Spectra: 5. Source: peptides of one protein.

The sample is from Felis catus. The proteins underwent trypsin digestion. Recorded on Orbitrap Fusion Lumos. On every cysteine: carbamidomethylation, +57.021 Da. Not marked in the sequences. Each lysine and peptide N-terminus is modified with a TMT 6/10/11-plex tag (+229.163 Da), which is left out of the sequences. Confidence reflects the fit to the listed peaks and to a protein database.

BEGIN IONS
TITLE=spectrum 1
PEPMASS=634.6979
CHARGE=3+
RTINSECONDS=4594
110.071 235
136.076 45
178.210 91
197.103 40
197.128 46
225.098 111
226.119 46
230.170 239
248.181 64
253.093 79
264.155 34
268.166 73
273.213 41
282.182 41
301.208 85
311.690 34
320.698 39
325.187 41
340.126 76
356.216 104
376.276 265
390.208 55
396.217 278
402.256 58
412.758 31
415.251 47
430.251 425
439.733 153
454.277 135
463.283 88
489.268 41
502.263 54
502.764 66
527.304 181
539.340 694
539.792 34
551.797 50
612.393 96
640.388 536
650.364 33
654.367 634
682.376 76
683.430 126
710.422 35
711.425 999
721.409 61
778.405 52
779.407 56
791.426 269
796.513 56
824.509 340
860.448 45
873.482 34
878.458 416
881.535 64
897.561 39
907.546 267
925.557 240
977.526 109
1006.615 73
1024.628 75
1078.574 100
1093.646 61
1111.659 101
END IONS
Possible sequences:
  AEPLALTVSHDYK (99%)
Labelled peaks: imm(H) = 110.071, imm(Y) = 136.076, internal SH-CO = 197.103, internal SH = 225.098, intact tag = 230.170, internal HD = 253.093, a1 = 273.213, internal PLA = 282.182, b1 = 301.208, internal SHD = 340.126, y1 = 376.276, y4^2+ = 396.217, a2 = 402.256, b2 = 430.251, y5^2+ = 439.733, y6^2+ = 489.268, b3 = 527.304, y2 = 539.340, y7^2+ = 539.792, a4 = 612.393, b4 = 640.388, y3 = 654.367, b11^2+ = 682.376, a5 = 683.430, b5 = 711.425, y4 = 791.426, a6 = 796.513, b6 = 824.509, y5-H2O = 860.448, y5 = 878.458, a7 = 897.561, b7-H2O = 907.546, b7 = 925.557, y6 = 977.526, b8-H2O = 1006.615, b8 = 1024.628, y7 = 1078.574, b9-H2O = 1093.646, b9 = 1111.659

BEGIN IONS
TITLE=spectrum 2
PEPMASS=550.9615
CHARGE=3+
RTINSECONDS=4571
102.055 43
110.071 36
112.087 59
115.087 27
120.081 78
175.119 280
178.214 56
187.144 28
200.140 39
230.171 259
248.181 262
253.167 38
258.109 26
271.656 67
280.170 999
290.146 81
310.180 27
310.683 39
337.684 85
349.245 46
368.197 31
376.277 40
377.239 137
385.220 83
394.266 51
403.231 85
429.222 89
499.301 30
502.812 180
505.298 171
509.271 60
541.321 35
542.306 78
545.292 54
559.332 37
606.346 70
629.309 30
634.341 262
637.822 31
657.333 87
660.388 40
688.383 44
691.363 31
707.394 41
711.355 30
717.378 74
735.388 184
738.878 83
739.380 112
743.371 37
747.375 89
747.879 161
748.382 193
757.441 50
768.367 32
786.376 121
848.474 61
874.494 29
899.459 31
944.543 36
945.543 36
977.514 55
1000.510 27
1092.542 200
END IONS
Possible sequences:
  FQETLEDIRDR (99%)
Labelled peaks: imm(E) = 102.055, imm(R-NH3) = 112.087, imm(F) = 120.081, y1 = 175.119, intact tag = 230.171, internal QE = 258.109, y4-NH3^2+ = 271.656, y4^2+ = 280.170, y2 = 290.146, y5^2+ = 337.684, a1 = 349.245, b1 = 377.239, internal DIR = 385.220, y3-NH3 = 429.222, b2 = 505.298, y8^2+ = 509.271, y4-H2O = 541.321, y4-NH3 = 542.306, y4 = 559.332, a3 = 606.346, y10-NH3^2+ = 629.309, b3 = 634.341, y10^2+ = 637.822, y5-NH3 = 657.333, a4 = 707.394, b4-H2O = 717.378, b4 = 735.388, b10^2+ = 738.878, b10^2+ iso1 = 739.380, y6-NH3 = 786.376, b5 = 848.474, y7-NH3 = 899.459, b6 = 977.514, y8-NH3 = 1000.510, b7 = 1092.542

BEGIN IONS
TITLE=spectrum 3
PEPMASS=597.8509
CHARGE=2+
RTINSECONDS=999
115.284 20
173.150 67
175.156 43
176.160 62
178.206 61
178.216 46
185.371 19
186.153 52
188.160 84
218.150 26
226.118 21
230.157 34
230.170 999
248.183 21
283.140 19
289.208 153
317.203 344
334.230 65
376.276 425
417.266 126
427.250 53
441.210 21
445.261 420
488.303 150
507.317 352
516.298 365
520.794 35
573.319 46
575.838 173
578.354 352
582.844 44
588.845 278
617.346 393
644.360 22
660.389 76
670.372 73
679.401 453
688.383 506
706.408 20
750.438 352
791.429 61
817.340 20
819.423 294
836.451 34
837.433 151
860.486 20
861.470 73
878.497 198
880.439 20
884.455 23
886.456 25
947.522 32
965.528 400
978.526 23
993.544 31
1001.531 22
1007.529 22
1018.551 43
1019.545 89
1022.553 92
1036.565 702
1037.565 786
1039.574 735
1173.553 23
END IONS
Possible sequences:
  SQATAMK (99%)
Labelled peaks: intact tag = 230.170, a1 = 289.208, b1 = 317.203, y1 = 376.276, a2 = 417.266, b2-H2O = 427.250, b2 = 445.261, a3 = 488.303, y2 = 507.317, b3 = 516.298, y3 = 578.354, precursor-H2O^2+ = 588.845, b4 = 617.346, a5 = 660.389, b5-H2O = 670.372, y4 = 679.401, b5 = 688.383, y5 = 750.438, a6 = 791.429, b6 = 819.423, y6-H2O = 860.486, y6-NH3 = 861.470, y6 = 878.497

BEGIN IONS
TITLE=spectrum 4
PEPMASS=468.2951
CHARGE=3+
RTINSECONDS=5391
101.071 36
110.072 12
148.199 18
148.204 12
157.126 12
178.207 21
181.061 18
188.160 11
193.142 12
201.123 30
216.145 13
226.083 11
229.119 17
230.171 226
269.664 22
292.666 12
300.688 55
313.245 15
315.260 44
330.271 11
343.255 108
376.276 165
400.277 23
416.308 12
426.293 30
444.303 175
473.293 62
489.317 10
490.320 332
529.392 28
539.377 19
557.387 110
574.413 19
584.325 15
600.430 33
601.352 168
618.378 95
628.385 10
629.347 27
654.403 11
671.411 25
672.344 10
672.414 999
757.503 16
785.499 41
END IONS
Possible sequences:
  LTLDIQNK (99%)
Labelled peaks: imm(Q) = 101.071, internal LD-CO = 201.123, internal LD = 229.119, intact tag = 230.171, a1 = 315.260, b1 = 343.255, y1 = 376.276, a2 = 416.308, b2-H2O = 426.293, b2 = 444.303, y2-NH3 = 473.293, y2 = 490.320, a3 = 529.392, b3-H2O = 539.377, b3 = 557.387, y3-NH3 = 601.352, y3 = 618.378, b4-H2O = 654.403, b4 = 672.414, a5 = 757.503, b5 = 785.499

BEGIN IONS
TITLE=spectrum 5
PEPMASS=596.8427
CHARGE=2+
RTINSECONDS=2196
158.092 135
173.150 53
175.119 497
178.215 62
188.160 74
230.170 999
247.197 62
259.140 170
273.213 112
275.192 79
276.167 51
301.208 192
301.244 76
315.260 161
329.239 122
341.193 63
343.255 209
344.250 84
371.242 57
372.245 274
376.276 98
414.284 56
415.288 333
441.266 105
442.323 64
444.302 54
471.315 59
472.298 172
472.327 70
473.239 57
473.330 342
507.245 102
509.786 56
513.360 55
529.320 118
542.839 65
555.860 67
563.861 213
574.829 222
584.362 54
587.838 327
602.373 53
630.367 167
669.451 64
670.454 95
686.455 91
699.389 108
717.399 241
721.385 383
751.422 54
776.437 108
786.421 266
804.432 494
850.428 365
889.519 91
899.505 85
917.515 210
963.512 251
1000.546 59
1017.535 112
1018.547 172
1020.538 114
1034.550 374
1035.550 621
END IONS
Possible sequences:
  LEGTSSLTR (99%)
Labelled peaks: y1-NH3 = 158.092, y1 = 175.119, intact tag = 230.170, y2-NH3 = 259.140, y2 = 276.167, a1 = 315.260, b1 = 343.255, y3-H2O = 371.242, a2 = 444.302, b2 = 472.298, b3 = 529.320, precursor-H2O^2+ = 587.838, a4 = 602.373, b4 = 630.367, b5-H2O = 699.389, b5 = 717.399, y7 = 721.385, a6 = 776.437, b6-H2O = 786.421, b6 = 804.432, y8 = 850.428, a7 = 889.519, b7-H2O = 899.505, b7 = 917.515, b8-H2O = 1000.546

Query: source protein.
Vitellogenin domain-containing protein (APOB, A0ABI7X5H2).